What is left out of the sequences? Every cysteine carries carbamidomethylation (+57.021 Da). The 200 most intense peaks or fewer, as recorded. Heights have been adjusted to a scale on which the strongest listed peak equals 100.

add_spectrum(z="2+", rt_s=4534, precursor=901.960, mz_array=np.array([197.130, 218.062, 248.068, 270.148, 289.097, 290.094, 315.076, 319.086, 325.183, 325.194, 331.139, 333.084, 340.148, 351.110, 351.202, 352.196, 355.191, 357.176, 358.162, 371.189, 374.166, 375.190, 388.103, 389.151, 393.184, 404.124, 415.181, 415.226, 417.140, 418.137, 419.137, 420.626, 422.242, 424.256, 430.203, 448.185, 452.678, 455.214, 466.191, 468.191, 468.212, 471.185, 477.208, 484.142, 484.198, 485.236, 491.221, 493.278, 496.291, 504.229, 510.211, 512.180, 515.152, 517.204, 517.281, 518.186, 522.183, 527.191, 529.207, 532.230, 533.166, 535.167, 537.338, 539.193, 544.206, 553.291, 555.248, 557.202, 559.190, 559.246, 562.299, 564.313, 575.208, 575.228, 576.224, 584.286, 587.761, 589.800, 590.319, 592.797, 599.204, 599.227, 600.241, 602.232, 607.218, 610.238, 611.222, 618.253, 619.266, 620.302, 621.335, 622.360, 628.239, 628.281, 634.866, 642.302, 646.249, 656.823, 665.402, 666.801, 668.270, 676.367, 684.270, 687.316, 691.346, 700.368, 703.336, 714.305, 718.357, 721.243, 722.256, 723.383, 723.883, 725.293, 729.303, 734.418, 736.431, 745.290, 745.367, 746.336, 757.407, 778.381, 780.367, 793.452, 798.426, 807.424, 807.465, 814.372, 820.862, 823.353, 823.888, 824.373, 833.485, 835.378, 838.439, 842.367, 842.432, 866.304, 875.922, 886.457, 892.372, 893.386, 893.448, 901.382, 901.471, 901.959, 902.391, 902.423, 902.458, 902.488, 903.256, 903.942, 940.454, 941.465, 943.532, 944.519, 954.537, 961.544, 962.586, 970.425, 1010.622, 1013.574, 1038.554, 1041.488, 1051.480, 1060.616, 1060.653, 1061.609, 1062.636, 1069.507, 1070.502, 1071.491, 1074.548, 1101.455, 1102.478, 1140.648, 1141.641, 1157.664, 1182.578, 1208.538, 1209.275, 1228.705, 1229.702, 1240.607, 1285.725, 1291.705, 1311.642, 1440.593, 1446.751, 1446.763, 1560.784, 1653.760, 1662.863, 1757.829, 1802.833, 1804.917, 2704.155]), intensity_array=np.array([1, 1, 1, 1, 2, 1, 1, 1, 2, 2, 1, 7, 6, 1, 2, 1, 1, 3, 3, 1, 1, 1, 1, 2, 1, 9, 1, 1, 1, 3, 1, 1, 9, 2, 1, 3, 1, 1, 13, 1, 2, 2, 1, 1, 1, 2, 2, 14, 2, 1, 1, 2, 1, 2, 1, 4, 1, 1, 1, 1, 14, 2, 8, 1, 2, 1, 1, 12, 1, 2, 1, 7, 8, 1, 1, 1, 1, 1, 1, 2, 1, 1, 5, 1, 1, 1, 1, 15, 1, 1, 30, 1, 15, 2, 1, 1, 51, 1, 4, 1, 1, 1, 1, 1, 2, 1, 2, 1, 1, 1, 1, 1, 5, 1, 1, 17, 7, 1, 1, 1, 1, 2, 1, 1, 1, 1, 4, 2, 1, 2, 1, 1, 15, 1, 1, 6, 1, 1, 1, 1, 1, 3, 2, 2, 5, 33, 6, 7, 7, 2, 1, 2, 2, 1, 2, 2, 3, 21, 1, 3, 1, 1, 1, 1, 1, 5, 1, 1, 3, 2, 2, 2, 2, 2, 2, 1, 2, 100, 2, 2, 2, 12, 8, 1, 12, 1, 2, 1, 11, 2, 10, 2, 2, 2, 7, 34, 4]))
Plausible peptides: {"ELDCGAPVQVLGAAAFGK": "99%"}
PTMs: only the fixed ones | Molecular formula: C79H127N21O25S | Calculated mass: 1801.9033 Da | Share of listed intensity explained: 59% | Backbone bonds with an ion: 14 of 17 | Order not shown by the fragments: E1-L2, F16-K18
Explained peaks:
1157.664: y12+
646.249: b6+
901.959: prec++
621.335: y7+
961.544: y10+
734.418: y8+
628.239: b6-H2O+
618.253: a6+
833.485: y9+
493.278: y5+
1285.725: y14+
1228.705: y13+
557.202: b5-H2O+
1560.784: y16+
404.124: internal-DCGA
422.242: y4+
575.208: b5+
537.338: internal-PVQVL
1229.702: y13+ iso1
564.313: y6+
902.458: prec++ iso1
333.084: internal-DCG
842.367: b8+
340.148: b3-H2O+
1060.616: y11+
518.186: b4+
970.425: b9+
358.162: b3+
424.256: internal-PVQV
1069.507: b10+
1182.578: b11+
944.519: y10-NH3+
893.448: prec-NH3++
1070.502: b10+ iso1
351.202: y3+
814.372: a8+
289.097: internal-CGA
389.151: internal-LDC
197.130: internal-PV
1140.648: y12-NH3+
1051.480: b10-H2O+
723.383: y15++
725.293: b7-H2O+

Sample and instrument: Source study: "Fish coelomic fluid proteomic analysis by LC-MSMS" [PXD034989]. enzyme=trypsin. Mass spectrometer used: timsTOF Pro.